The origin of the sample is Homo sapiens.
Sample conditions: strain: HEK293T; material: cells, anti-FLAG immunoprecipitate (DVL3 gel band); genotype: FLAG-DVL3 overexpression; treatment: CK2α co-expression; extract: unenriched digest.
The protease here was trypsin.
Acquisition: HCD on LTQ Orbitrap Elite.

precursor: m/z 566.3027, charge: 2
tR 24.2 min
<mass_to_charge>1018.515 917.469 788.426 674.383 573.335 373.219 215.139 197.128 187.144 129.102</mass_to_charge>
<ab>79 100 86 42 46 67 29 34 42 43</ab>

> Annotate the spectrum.
187.144 = a2, 197.128 = b2-18, 215.139 = b2, 373.219 = y3, 573.335 = y5, 674.383 = y6, 788.426 = y7, 917.469 = y8, 1018.515 = y9

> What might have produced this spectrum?
ITENTSIPTR
Probability correct: 99%

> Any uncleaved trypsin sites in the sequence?
None were missed.

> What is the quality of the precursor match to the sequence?
The calculated value is m/z 566.3039, and the resulting error is -2.0 ppm.